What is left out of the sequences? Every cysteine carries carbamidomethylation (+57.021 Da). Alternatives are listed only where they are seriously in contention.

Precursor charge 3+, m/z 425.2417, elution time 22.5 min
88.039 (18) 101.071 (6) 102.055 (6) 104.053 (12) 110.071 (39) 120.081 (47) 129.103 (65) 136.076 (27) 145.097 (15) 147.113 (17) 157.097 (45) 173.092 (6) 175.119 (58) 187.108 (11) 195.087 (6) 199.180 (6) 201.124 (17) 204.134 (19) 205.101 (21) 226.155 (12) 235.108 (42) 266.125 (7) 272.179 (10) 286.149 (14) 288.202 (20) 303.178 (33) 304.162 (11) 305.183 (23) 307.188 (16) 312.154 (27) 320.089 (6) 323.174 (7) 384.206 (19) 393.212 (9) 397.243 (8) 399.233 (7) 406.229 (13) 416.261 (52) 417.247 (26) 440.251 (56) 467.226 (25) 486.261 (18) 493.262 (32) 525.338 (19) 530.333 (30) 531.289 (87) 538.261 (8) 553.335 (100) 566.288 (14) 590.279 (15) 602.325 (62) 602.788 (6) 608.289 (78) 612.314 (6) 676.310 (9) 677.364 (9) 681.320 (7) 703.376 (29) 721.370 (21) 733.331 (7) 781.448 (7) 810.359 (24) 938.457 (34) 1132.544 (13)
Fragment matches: y1 147.11, y2 204.13, y3 305.18, y4 406.23, y5 493.26, y6 608.29, y7 721.37, b2 226.16, b4 440.25, b5 553.34, b7 781.45, y1-H2O 129.10, y2-NH3 187.11, y6-H2O 590.28, b3-H2O 323.17, a5 525.34, internal PDV 312.15, immonium D 88.04
Best hit: KPDVLLDSTTGK, good
Mods: none
Chemical formula: C55H96N14O20
Calculated monoisotopic mass: 1272.6925 Da
Mass error: +8.4 ppm
Matched intensity: 35%
Bonds covered: 9 of 11
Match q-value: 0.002
Protein: Rhamnogalacturonase A/B/Epimerase-like pectate lyase domain-containing protein (SMACR_09511, A0A8S8ZC93)
Position in protein: 554-565

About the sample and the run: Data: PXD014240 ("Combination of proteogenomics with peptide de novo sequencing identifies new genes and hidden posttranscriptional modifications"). Species sampled: Sordaria macrospora. The sample: strain: R19027 (wild type); genotype: wild type; genome: PRJNA391581; material: mycelium; time: 7 days; medium: BMM liquid medium; method: trypsin digestion, pH 8. Enzymatic digestion was performed using trypsin.